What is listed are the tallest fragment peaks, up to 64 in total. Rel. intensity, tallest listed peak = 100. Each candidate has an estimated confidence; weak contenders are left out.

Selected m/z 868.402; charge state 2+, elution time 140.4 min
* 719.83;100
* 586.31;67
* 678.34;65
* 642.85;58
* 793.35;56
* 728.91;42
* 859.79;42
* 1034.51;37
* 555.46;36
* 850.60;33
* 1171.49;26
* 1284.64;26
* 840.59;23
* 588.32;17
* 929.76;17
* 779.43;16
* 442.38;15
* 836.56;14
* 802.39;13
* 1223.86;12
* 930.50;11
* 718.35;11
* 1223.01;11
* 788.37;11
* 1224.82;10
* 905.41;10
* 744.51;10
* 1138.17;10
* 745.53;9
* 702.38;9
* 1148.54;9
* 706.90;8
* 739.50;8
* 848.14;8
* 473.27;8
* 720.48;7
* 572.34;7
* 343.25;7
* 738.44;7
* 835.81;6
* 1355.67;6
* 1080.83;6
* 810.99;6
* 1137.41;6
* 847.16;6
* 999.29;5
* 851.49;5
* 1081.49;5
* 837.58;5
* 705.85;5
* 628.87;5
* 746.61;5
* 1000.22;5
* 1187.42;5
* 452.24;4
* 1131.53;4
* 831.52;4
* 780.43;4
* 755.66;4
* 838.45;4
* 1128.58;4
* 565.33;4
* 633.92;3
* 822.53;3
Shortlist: {"[TMT6plex]-QDDMWEHIATFN": 0.99}
Modifications: a TMT 6/10/11-plex tag on the N-terminus | Theoretical neutral mass: 1734.7875 Da | Matched intensity: 45% | Cleavages seen: 9 of 11 | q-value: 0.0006 | Source protein: NudC domain-containing protein 1 (NUDCD1, Q96RS6) | Location: 473-484 | Precursor neutral mass: 1734.789 Da | Specificity: one end was not made by the enzyme | Stretches of unproven order: Q1-D2, M4-W5
Fragment ions:
* 719.83;100 <n/a>
* 586.31;67 <b7++>
* 678.34;65 <b9++>
* 642.85;58 <b8++>
* 793.35;56 <n/a>
* 728.91;42 <b10++>
* 859.79;42 <prec-H2O++>
* 1034.51;37 <b6>
* 555.46;36 <n/a>
* 850.60;33 <n/a>
* 1171.49;26 <b7>
* 1284.64;26 <b8>
* 840.59;23 <n/a>
* 588.32;17 <b3>
* 929.76;17 <n/a>
* 779.43;16 <n/a>
* 442.38;15 <n/a>
* 836.56;14 <n/a>
* 802.39;13 <b11++>
* 1223.86;12 <n/a>
* 930.50;11 <n/a>
* 718.35;11 <n/a>
* 1223.01;11 <n/a>
* 788.37;11 <n/a>
* 1224.82;10 <n/a>
* 905.41;10 <b5>
* 744.51;10 <n/a>
* 1138.17;10 <n/a>
* 745.53;9 <n/a>
* 702.38;9 <y6 or b4-NH3>
* 1148.54;9 <y9>
* 706.90;8 <n/a>
* 739.50;8 <n/a>
* 848.14;8 <n/a>
* 473.27;8 <b2>
* 720.48;7 <n/a>
* 572.34;7 <n/a>
* 343.25;7 <n/a>
* 738.44;7 <n/a>
* 835.81;6 <n/a>
* 1355.67;6 <b9>
* 1080.83;6 <n/a>
* 810.99;6 <n/a>
* 1137.41;6 <n/a>
* 847.16;6 <n/a>
* 999.29;5 <n/a>
* 851.49;5 <n/a>
* 1081.49;5 <n/a>
* 837.58;5 <n/a>
* 705.85;5 <n/a>
* 628.87;5 <n/a>
* 746.61;5 <n/a>
* 1000.22;5 <n/a>
* 1187.42;5 <n/a>
* 452.24;4 <y4>
* 1131.53;4 <y9-NH3>
* 831.52;4 <y7>
* 780.43;4 <n/a>
* 755.66;4 <n/a>
* 838.45;4 <n/a>
* 1128.58;4 <n/a>
* 565.33;4 <y5>
* 633.92;3 <n/a>
* 822.53;3 <n/a>

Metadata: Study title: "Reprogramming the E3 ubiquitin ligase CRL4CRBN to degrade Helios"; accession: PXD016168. organism=Homo sapiens. enzyme=trypsin. Precursors were fragmented using CID; instrument: Orbitrap Fusion Lumos. Fragment tolerance: 0.5 m/z.